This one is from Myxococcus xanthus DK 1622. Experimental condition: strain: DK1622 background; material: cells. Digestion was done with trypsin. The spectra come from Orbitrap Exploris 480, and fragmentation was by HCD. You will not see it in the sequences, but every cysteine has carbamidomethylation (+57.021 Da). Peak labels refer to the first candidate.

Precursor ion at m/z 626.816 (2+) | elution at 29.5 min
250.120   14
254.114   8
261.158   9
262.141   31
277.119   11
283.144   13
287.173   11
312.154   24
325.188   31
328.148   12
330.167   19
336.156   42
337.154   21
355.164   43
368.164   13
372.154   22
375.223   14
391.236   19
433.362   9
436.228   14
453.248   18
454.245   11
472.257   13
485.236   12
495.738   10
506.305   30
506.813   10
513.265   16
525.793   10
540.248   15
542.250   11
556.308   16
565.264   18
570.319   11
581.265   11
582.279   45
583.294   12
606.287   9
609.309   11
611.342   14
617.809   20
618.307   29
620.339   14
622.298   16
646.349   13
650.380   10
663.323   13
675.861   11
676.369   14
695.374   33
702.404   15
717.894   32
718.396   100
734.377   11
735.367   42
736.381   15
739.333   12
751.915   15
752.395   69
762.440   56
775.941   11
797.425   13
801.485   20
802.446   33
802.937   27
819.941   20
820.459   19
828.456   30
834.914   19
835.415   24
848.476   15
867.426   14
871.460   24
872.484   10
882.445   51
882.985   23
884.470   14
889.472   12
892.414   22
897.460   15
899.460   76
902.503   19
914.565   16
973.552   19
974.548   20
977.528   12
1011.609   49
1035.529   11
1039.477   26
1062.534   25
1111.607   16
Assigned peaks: {"b3 +PIN": 325.188, "b4 +Q": 453.248, "b5 +E": 582.279, "b6 +L": 695.374, "b7 +G": 752.395, "b8 +F": 899.460, "b9 +Y": 1062.534, "y3-H2O": 336.156, "y5-H2O": 540.248, "b4-NH3": 436.228, "b5-NH3": 565.264, "b7-H2O": 734.377, "b7-NH3": 735.367, "b8-NH3": 882.445, "precursor-H2O++": 617.809, "precursor-NH3++": 618.307, "internal-GFY": 368.164, "internal-NQE": 372.154, "internal-INQE": 485.236}
Rank 1: PINQELGFYAT (0.99)
PTMs: none; Formula: C58H85N13O18; Calculated mass: 1251.6136 Da; Backbone bonds with an ion: 7 of 10; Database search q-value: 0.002; Protein: Small ribosomal subunit protein uS9 (rpsI, Q1DAU4); Protein positions: 2-12; Organism: Myxococcus xanthus; Observed mass: 1251.617 Da; Specificity: one end was not made by the enzyme; Order not fixed by the main ion series: P1-N3, A10-T11